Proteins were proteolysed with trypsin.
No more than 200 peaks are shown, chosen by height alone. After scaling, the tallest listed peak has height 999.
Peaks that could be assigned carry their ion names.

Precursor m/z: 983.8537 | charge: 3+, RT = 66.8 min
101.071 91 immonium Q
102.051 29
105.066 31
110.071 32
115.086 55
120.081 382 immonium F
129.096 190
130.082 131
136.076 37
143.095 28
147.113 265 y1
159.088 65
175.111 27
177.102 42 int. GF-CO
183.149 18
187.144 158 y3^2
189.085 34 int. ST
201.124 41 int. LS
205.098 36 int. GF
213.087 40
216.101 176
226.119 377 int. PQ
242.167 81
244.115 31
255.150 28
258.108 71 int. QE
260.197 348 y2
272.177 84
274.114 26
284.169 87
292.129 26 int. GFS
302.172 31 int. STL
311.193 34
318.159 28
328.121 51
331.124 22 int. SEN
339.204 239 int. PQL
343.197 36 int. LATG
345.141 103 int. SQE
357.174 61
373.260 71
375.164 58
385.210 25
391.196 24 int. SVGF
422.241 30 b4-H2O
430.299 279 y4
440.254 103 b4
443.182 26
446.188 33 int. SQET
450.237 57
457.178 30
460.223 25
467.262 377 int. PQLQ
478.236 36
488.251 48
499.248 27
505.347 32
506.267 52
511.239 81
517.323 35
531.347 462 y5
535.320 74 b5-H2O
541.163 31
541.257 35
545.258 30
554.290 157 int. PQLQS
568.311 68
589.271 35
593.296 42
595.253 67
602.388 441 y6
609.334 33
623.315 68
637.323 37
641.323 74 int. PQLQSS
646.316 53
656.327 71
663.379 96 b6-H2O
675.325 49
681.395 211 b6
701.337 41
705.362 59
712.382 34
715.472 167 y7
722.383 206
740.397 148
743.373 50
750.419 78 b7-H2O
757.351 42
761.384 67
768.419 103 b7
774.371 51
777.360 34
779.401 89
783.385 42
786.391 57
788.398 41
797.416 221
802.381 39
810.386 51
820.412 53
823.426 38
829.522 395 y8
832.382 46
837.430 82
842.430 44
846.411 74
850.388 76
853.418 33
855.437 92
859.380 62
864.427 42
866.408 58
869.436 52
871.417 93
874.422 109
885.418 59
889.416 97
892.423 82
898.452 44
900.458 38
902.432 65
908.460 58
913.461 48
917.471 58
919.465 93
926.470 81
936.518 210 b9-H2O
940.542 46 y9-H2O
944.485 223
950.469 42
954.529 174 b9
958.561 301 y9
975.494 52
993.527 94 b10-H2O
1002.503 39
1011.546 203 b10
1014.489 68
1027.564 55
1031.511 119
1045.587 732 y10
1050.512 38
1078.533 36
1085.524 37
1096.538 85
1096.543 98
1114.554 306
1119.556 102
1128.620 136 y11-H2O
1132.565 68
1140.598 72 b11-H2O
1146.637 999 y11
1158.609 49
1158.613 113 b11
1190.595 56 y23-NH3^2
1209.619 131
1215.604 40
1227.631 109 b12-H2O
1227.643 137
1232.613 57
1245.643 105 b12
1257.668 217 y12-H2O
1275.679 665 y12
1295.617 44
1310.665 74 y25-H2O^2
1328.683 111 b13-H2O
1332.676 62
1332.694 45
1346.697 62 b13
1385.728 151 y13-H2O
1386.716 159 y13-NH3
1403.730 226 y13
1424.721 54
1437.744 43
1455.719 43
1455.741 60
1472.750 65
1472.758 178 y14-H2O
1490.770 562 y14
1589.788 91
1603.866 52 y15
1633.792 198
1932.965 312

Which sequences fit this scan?
LTPQLQSSVGFSTLSQETSENLATGILK
Confidence: confident, 99%

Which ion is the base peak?
The signal at m/z 1146.637 is annotated y11: the last 11 residues (TSENLATGILK), charge 1+.

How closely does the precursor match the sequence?
Calculation gives m/z 983.8520, hence an error of +1.7 ppm.

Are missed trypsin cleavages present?
No missed sites.